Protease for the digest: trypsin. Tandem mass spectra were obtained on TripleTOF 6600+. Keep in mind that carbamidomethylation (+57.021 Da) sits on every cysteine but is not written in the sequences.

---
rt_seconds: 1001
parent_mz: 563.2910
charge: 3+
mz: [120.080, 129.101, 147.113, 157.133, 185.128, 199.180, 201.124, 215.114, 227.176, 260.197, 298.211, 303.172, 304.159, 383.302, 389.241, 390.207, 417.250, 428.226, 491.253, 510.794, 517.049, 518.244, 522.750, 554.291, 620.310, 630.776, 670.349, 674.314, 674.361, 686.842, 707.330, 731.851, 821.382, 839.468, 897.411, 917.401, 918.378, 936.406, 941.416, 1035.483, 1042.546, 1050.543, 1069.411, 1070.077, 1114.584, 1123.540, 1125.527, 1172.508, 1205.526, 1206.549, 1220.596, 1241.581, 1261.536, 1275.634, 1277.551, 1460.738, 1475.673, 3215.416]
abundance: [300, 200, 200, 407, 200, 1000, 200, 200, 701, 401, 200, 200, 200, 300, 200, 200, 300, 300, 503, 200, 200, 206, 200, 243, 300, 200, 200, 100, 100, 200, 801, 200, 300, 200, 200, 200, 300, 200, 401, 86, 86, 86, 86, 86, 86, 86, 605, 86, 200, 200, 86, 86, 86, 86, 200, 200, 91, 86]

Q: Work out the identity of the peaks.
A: 199.18 -> a(2) | 707.33 -> y(6) | 227.18 -> b(2) | 491.25 -> y(4) | 620.31 -> y(5) | 821.38 -> y(7) | 918.38 -> y(8)-17 | 298.21 -> b(3) | 303.17 -> y(2) | 390.21 -> y(3) | 630.78 -> y(12)-17^2 | 917.40 -> y(8)-18 | 1206.55 -> y(11) | 1277.55 -> y(12) | 1050.54 -> b(11)-18

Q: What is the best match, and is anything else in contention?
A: LIAIAGDVNNSETSQR (0.99)

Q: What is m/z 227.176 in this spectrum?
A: The ion b(2) gives the peak at m/z 227.176; it corresponds to the first 2 residues (LI), charge 1+.

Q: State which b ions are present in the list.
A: b2 and b3.

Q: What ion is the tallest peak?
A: Peak at m/z 199.180, assigned a(2): the first 2 residues (LI), charge 1+, minus CO.

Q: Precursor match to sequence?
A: A theoretical m/z of 563.2918 puts the error at -1.5 ppm.